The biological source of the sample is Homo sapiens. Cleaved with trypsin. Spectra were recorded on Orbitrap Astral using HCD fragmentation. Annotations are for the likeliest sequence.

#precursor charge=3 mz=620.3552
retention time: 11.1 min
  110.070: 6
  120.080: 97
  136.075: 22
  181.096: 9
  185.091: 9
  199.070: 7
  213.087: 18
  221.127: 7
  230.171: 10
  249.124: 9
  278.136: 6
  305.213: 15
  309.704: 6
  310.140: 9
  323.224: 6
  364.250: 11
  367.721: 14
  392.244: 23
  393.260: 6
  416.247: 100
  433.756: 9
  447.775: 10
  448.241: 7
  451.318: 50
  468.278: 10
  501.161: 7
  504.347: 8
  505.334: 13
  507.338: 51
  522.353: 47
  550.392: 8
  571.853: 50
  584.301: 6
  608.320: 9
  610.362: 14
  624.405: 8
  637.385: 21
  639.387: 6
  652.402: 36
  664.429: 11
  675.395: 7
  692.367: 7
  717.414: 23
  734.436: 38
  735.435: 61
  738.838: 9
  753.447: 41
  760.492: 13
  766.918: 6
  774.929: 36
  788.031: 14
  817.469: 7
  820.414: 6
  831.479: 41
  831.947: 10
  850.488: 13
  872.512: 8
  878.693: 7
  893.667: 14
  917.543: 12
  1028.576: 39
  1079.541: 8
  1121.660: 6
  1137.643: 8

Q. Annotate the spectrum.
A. 451.32 y_1 +K[+304.2071] | 522.35 y_2 +A | 637.39 y_3 +D | 734.44 y_4 +P | 367.72 y_4++ | 831.48 y_5 +P | 416.25 y_5++ | 392.24 b_1 +[+304.2071]-S | 505.33 b_2 +L | 652.40 b_3 +F | 753.45 b_4 +T | 1028.58 b_6 +FQ | 504.35 y_2-H2O | 717.41 y_4-NH3 | 735.44 b_4-H2O | 364.25 a_1 | 624.41 a_3 | 185.09 int(PD-CO) | 213.09 int(PD) | 221.13 int(FT-CO) | 249.12 int(FT) | 310.14 int(PPD) | 120.08 imm F | 305.21 whole tag

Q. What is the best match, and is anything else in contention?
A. [+304.2071]-SLFTFQPPDAK[+304.2071], 0.99

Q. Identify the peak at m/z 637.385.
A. The peak at m/z 637.385 comes from y_3, that is, the last 3 residues (DAK), charge 1+.

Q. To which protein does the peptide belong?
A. Synaptopodin-2 (SYNPO2, Q9UMS6), residues 975 to 985.